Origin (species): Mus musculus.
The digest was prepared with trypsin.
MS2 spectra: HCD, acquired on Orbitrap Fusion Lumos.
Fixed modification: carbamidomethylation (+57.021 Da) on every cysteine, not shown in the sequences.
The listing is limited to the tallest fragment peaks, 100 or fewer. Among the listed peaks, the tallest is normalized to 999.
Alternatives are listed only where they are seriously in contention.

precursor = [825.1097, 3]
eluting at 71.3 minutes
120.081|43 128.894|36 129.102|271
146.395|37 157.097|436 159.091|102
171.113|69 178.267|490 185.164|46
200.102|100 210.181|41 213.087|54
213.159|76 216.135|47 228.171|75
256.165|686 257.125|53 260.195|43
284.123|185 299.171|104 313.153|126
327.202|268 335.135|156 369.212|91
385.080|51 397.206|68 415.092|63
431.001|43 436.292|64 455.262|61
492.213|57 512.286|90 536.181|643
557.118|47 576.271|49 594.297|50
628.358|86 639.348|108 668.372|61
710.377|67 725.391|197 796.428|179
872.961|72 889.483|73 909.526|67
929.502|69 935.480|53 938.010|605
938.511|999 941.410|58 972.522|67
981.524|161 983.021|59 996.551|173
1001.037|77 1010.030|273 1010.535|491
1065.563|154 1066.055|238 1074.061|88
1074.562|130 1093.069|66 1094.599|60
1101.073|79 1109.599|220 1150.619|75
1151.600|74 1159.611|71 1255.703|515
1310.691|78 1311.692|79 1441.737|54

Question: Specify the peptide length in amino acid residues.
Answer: A total of 23 residues.

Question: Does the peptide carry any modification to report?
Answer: Yes. Present: carbamylation on the N-terminus.

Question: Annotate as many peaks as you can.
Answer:
129.102: a1
157.097: b1
159.091: imm W
171.113: internal-VA
200.102: internal-AQ
216.135: internal-SK
228.171: a2
256.165: b2
257.125: internal-AQG
260.195: y2
299.171: internal-VAQ
327.202: b3
436.292: internal-PPLK
455.262: b4
512.286: b5
668.372: y6
725.391: y7
796.428: y8
889.483: y16++
909.526: y9
929.502: y17-NH3++
938.010: y17++
938.511: y17++ iso1
972.522: y18-H2O++
981.524: y18++
996.551: y10
1001.037: y19-H2O++
1010.030: y19++
1010.535: y19++ iso1
1065.563: y20-NH3++
1074.061: y20++
1074.562: y20++ iso1
1101.073: y21-NH3++
1109.599: y21++
1150.619: y22-NH3++
1310.691: y12
1311.692: y12 iso1

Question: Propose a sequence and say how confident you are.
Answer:
#1 (+43.01)-LVAQGSPPLKEWQSLAGPHSSKL, 85%